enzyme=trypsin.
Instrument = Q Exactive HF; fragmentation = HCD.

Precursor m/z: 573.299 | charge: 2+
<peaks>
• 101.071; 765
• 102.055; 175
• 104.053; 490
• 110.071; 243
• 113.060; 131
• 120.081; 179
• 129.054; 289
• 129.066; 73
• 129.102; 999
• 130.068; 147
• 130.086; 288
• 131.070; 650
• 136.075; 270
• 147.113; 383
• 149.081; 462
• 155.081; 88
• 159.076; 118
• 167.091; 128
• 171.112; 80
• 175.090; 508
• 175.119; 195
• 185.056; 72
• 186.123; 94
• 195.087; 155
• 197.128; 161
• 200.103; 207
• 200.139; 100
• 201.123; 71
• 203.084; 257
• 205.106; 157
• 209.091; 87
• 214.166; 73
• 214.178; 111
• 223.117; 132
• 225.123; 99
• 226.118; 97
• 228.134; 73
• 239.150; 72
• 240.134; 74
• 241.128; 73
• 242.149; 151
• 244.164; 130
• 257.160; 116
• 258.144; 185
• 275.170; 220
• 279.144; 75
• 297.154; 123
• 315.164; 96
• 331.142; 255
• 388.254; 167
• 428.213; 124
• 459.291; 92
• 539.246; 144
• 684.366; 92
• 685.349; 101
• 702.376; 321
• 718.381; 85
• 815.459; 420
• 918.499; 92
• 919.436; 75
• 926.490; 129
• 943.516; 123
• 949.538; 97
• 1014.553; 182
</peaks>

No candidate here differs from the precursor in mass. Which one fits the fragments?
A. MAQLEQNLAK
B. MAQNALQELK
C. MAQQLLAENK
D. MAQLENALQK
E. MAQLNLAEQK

D
The b and y ions that match come to 7 for A, 6 for B, 6 for C, 10 for D and 8 for E.

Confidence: very high, 99%
What each peak is: 101.07 = Q immonium; 102.06 = E immonium; 104.05 = M immonium; 129.10 = y_1-H2O; 130.09 = y_1-NH3; 147.11 = y_1; 175.09 = a_2; 203.08 = b_2; 257.16 = y_2-H2O; 258.14 = y_2-NH3; 275.17 = y_2; 331.14 = b_3; 388.25 = y_3; 428.21 = int(LENA); 459.29 = y_4; 684.37 = y_6-H2O; 685.35 = y_6-NH3; 702.38 = y_6; 815.46 = y_7; 926.49 = y_8-NH3; 943.52 = y_8; 1014.55 = y_9